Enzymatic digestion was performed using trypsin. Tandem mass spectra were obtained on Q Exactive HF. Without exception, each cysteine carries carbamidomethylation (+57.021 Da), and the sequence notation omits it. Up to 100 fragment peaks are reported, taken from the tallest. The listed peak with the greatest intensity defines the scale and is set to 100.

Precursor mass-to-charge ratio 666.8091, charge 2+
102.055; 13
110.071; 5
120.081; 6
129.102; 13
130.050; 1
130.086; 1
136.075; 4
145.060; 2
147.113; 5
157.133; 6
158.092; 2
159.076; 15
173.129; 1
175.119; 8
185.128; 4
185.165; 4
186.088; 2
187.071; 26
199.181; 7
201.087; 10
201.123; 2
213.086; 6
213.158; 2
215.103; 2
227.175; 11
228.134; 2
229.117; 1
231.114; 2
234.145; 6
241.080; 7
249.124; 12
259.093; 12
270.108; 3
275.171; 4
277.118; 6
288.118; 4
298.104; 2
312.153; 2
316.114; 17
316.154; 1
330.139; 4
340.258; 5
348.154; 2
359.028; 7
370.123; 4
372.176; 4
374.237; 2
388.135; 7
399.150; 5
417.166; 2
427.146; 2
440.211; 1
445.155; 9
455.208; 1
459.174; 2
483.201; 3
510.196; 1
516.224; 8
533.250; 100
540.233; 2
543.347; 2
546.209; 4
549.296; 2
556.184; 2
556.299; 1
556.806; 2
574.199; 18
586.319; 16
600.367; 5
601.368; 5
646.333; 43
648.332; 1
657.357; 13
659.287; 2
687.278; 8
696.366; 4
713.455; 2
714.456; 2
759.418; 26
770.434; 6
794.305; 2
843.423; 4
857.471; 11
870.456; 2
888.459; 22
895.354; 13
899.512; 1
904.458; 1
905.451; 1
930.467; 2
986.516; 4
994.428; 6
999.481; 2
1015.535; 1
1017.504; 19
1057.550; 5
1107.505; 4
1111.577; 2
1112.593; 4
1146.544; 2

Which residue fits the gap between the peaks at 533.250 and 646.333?
Here the gap is 113.083, a match for leucine or isoleucine (L/I) with its residue mass of 113.084.

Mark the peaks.
y1 (175.119); y4 (533.250); y5 (646.333); y6 (759.418); y7 (888.459); y8 (1017.504); y9 (1146.544); b2 (187.071); b3 (316.114); b4 (445.155); b5 (574.199); b6 (687.278); y1-NH3 (158.092); y4-NH3 (516.224); y7-H2O (870.456); b3-H2O (298.104); b4-H2O (427.146); b5-H2O (556.184); a2 (159.076); a3 (288.118); a6 (659.287); internal II-CO (199.181); internal AE (201.087); internal II (227.175); internal EE-H2O (241.080); internal EE (259.093); internal EEE-H2O (370.123); internal EEI (372.176); internal EEE (388.135); internal AEEE (459.174); immonium E (102.055)

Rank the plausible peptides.
DAEEEIIPTCR - confident

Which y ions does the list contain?
y1, y4, y5, y6, y7, y8 and y9.

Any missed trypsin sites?
Missed cleavages: none.

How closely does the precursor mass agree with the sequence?
The error is +0.7 ppm relative to the theoretical m/z of 666.8086.

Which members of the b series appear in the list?
b2, b3, b4, b5 and b6.